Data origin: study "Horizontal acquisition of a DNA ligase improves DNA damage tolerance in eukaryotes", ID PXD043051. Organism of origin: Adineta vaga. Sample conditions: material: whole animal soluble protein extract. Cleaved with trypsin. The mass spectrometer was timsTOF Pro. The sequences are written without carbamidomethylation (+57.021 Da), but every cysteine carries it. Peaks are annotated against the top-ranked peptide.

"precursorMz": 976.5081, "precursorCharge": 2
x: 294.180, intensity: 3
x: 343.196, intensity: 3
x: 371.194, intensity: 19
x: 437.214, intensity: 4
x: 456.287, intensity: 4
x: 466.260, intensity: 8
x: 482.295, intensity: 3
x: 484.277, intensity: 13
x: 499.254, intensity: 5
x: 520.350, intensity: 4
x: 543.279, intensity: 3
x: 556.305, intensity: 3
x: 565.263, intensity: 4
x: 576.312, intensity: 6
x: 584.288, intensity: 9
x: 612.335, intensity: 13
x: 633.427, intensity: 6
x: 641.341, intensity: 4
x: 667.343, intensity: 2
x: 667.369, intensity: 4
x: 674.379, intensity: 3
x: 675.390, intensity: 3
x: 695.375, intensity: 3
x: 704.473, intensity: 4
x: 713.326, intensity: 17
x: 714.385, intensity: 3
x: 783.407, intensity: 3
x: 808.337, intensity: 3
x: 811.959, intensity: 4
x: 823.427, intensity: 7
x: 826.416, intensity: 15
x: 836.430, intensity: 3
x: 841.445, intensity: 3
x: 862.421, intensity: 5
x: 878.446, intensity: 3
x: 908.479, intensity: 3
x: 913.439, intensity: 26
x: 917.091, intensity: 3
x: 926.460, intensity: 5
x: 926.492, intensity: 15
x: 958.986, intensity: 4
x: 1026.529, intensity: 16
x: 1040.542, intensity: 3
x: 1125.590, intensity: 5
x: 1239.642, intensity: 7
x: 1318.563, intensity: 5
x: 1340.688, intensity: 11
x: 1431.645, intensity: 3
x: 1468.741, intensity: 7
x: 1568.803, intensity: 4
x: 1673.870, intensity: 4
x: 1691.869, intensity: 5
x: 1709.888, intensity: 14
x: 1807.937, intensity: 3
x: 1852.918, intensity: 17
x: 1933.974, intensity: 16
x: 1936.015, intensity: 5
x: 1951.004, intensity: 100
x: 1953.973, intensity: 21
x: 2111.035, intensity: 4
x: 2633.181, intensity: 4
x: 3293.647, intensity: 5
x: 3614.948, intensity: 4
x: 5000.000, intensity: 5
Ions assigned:
- y3, 437.21
- y4, 584.29
- y5, 713.33
- y6, 826.42
- y7, 913.44
- y8, 1026.53
- y9, 1125.59
- y10, 1239.64
- y11, 1340.69
- y12, 1468.74
- y14, 1709.89
- b3, 371.19
- b4, 484.28
- b5, 612.34
- b8, 926.49
- y14-H2O, 1691.87
- b4-H2O, 466.26
- b6-H2O, 695.38
- b8-H2O, 908.48
- a3, 343.20
- int EQLQ, 499.25
Possible peptides:
#1 IEQLQTNVLSLEFFDR (confidence 0.99)
Molecular formula: C88H138N22O28 | Precursor error: -1.8 ppm | Share of listed intensity explained: 42% | Bond coverage: 12 of 15 | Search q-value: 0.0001 | Order taken from the database: I1-E2, F14-R16